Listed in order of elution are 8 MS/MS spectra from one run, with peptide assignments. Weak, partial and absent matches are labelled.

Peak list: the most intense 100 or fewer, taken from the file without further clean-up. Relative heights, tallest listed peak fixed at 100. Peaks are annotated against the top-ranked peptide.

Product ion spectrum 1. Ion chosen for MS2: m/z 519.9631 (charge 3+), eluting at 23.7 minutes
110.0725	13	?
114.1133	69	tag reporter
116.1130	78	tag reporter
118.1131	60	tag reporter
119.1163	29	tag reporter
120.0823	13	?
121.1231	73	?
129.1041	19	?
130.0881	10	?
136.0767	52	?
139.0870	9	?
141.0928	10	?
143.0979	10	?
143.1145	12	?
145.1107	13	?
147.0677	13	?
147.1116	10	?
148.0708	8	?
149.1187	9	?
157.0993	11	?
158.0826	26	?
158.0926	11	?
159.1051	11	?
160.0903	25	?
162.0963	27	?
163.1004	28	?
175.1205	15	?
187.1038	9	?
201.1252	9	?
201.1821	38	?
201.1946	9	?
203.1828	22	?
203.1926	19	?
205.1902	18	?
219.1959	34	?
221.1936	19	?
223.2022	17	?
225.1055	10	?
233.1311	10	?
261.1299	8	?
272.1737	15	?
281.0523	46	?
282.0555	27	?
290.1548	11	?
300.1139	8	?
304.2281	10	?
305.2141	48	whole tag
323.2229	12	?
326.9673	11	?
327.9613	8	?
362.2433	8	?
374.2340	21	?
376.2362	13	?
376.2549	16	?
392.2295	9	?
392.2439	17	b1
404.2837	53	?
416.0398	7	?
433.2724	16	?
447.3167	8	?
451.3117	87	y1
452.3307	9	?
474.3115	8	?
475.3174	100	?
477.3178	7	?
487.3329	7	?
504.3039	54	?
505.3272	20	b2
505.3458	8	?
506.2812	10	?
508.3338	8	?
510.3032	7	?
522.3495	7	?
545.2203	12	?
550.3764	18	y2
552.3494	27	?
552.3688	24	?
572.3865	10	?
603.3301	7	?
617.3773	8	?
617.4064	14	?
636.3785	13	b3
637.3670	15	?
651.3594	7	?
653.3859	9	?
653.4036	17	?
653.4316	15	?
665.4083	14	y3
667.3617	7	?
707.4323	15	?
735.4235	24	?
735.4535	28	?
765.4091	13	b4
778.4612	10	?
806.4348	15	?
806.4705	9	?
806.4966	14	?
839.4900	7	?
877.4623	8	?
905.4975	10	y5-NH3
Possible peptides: {"[+304.2054]-SLMEQDVK[+304.2054]": 0.90}

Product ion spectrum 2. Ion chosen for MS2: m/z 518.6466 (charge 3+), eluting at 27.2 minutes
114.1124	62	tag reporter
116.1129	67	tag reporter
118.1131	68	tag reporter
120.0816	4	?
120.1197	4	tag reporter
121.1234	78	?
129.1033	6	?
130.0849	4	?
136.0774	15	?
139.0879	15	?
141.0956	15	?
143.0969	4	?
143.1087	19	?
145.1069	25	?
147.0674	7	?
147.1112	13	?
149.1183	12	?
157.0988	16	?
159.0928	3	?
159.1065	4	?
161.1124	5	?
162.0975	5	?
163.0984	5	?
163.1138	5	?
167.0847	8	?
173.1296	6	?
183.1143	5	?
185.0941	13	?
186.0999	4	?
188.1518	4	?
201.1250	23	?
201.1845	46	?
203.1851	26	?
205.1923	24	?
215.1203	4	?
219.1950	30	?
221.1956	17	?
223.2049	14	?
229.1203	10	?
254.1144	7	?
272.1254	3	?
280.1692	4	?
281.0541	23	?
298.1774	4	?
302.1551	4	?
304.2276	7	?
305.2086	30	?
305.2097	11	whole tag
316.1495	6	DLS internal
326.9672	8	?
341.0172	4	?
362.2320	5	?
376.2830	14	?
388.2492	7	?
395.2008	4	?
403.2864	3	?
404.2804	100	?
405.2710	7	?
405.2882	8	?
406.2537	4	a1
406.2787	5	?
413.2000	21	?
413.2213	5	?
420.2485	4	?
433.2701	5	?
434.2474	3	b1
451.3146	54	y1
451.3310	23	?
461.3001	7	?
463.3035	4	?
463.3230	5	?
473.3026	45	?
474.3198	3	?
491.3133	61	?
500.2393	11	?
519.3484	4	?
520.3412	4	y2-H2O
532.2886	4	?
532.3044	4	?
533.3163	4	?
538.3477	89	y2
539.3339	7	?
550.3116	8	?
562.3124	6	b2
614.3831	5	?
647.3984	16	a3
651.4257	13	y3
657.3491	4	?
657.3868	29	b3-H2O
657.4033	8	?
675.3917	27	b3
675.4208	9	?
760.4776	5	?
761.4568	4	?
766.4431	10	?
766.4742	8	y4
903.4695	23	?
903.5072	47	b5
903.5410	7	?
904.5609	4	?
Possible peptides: {"[+304.2054]-EQILDLSK[+304.2054]": 0.99}

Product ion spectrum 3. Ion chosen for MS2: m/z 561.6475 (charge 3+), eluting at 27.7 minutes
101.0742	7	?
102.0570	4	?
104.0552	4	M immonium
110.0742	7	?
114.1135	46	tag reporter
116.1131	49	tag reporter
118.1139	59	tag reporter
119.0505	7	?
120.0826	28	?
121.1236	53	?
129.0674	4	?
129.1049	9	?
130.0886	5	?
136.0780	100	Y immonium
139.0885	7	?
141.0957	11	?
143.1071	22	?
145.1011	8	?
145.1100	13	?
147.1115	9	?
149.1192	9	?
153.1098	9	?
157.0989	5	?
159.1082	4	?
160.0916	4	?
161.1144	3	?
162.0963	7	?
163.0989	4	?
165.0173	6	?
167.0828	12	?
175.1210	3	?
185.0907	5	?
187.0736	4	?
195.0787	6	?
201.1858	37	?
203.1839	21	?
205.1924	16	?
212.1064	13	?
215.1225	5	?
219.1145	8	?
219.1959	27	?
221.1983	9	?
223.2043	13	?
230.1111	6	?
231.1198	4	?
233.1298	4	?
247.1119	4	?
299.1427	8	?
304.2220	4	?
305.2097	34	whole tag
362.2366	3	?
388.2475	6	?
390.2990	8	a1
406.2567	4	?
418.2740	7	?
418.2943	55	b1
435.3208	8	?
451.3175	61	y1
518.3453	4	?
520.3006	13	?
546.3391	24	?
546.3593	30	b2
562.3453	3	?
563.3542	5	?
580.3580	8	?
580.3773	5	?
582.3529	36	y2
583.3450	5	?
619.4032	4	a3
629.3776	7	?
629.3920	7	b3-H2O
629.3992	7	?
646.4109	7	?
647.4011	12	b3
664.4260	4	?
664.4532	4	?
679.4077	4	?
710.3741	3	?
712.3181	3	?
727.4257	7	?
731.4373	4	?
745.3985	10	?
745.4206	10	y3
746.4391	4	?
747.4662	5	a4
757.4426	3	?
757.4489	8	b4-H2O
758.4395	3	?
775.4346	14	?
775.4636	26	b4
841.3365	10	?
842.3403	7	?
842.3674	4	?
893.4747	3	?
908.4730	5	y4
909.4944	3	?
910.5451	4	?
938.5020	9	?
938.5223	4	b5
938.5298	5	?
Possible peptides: {"[+304.2054]-LQTQYYMK[+304.2054]": 0.99}

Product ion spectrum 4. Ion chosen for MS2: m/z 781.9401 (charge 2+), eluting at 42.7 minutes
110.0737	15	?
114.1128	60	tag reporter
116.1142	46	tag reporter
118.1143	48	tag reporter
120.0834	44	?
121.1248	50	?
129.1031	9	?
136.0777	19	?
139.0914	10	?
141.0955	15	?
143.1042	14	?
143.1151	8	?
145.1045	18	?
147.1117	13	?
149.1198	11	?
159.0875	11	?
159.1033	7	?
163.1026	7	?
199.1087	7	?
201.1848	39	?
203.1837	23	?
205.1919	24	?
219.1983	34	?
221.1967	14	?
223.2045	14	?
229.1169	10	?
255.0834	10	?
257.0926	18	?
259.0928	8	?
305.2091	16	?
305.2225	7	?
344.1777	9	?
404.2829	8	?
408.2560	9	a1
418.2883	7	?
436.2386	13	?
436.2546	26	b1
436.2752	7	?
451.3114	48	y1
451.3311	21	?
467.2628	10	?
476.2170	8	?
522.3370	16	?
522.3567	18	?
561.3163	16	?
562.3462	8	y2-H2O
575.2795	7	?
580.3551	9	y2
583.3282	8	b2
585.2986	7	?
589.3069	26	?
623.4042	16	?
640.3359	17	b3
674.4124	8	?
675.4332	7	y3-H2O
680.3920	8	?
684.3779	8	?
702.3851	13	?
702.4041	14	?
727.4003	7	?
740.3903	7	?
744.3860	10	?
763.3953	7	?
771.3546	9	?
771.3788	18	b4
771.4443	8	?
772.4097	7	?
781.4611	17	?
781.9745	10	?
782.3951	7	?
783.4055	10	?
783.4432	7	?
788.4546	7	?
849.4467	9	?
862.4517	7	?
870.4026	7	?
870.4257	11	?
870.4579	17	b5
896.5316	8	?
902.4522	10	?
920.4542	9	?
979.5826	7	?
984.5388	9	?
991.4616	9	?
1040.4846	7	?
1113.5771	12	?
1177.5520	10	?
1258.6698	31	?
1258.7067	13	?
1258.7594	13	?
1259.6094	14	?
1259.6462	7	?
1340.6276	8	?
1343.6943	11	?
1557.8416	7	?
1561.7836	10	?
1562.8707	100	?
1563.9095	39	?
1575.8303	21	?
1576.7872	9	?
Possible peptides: {"[+304.2054]-MFGMVLEK[+304.2054]": 0.90}

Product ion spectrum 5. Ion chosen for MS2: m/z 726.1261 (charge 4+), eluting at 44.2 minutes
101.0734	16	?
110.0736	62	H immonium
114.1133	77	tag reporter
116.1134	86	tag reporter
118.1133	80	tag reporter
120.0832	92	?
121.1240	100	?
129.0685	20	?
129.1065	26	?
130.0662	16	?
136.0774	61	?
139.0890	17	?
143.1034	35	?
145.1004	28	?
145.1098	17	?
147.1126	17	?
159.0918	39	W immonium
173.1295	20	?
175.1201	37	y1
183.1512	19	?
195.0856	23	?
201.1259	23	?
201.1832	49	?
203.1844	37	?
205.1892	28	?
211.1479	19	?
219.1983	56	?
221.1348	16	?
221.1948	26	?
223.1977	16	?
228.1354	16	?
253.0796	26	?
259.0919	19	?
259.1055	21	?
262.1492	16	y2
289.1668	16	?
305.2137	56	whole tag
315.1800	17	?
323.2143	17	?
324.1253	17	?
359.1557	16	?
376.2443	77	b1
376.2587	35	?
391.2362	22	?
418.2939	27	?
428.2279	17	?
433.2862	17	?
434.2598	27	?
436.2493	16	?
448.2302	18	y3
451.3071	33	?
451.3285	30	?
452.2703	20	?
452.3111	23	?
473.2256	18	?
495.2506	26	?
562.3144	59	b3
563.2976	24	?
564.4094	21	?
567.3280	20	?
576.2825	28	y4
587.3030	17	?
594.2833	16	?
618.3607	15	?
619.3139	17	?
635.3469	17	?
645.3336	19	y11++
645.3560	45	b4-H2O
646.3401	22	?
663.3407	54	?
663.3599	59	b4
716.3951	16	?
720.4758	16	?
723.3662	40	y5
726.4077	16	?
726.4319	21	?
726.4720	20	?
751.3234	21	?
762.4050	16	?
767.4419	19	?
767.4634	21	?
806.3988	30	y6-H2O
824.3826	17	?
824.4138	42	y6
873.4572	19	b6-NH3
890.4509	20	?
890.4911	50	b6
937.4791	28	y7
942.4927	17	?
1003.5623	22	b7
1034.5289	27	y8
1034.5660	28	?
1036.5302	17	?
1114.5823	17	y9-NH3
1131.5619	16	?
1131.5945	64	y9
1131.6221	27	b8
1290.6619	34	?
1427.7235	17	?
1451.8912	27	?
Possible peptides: {"[+304.2054]-AGETVQIQC[+57.0215]LAHGTPPLTFQWSR": 0.99}

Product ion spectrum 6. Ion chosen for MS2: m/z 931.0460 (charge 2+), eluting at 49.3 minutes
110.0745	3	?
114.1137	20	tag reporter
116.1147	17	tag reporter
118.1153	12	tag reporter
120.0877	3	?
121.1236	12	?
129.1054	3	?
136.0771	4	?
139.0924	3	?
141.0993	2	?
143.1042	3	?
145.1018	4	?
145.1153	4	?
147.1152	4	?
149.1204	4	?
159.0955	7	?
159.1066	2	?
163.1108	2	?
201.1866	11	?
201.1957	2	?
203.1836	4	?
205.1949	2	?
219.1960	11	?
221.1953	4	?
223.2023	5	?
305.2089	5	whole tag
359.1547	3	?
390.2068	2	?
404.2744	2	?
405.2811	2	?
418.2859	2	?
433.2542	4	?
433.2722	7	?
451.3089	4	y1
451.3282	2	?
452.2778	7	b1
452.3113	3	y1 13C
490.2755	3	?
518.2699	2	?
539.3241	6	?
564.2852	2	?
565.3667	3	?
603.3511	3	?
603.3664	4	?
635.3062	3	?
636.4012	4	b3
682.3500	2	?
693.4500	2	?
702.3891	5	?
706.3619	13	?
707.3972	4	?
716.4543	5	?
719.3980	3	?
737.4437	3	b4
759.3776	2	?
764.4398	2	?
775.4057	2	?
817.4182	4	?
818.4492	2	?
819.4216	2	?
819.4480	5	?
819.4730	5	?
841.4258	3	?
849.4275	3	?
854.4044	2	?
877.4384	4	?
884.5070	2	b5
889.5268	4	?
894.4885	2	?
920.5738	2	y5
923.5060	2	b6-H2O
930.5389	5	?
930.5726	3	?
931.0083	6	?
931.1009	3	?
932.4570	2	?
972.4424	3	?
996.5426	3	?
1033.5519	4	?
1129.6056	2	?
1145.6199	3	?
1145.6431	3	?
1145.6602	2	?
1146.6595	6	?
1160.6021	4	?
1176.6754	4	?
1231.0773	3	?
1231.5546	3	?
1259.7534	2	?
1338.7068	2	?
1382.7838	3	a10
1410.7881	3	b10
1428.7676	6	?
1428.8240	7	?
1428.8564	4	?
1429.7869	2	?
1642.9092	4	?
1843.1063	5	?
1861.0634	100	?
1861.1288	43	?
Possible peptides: {"[+304.2054]-FALTFGLDQIK[+304.2054]": 0.45, "[+304.2054]-FALTFGLDQLK[+304.2054]": 0.45}

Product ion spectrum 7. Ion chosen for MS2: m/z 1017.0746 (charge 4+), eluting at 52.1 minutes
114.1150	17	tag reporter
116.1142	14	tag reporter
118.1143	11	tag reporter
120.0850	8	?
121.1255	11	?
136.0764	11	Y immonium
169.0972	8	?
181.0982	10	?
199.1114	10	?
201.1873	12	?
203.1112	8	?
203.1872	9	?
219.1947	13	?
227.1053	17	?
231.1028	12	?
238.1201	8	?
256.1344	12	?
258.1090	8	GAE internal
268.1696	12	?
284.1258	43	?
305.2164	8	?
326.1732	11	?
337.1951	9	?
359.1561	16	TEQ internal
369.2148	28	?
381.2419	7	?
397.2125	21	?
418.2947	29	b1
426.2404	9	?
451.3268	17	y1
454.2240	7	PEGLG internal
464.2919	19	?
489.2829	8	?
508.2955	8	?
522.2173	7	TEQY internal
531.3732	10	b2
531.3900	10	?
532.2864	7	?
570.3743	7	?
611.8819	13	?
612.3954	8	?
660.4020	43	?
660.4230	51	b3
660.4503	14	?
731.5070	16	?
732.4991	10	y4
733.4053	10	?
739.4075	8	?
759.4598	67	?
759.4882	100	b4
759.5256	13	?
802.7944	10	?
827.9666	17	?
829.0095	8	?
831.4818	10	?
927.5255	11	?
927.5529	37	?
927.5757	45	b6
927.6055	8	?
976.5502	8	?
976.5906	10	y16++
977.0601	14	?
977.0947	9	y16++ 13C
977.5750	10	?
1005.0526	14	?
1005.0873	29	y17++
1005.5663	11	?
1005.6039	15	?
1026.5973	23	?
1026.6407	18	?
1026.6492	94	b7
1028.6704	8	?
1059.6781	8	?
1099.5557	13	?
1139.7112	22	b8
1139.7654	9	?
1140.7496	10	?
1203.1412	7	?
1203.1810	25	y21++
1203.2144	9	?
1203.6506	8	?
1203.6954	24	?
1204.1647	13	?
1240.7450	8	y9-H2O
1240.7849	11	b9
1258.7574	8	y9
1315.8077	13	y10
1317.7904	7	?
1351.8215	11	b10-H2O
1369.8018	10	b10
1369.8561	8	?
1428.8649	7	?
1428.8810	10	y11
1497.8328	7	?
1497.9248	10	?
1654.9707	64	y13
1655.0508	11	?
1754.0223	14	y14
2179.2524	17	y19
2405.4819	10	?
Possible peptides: {"[+304.2054]-LLEVPAVLTEQYPEGLGPTVPELGAEGLRPLAK[+304.2054]": 0.99}

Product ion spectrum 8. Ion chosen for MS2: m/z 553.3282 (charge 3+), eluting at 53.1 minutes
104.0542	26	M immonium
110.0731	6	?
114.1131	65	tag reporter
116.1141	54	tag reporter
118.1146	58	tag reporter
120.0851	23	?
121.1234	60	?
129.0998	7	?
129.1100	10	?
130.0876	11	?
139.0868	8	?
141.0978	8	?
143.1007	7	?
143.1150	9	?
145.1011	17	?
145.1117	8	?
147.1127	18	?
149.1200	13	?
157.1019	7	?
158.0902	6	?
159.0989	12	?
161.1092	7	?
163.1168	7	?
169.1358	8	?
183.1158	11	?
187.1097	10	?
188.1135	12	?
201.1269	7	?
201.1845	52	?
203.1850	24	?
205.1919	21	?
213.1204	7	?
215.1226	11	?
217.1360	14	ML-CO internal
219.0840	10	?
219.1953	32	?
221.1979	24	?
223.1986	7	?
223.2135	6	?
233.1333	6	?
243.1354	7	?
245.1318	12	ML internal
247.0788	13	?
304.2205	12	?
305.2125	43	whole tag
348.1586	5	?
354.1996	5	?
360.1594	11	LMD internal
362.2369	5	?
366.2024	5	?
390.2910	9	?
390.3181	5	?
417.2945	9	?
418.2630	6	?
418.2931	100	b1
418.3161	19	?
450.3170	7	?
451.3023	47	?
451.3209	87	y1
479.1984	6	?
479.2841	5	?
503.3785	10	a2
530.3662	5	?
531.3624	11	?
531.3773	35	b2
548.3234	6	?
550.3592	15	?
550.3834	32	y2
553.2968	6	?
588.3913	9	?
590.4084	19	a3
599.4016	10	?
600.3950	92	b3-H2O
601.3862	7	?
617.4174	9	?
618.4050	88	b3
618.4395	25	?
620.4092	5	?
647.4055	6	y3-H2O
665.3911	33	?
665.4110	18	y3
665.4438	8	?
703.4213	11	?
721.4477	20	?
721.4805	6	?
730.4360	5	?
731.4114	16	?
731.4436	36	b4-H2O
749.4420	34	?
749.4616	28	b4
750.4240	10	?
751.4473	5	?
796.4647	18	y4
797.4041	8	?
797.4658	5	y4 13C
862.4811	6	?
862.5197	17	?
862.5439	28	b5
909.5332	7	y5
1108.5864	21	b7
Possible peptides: {"[+304.2054]-LLSMLMDVK[+304.2054]": 0.99}

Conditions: Sample organism: Felis catus. The sample: time: 7 days post-infection. Cleavage enzyme: trypsin. The instrument in this experiment was TripleTOF 5600.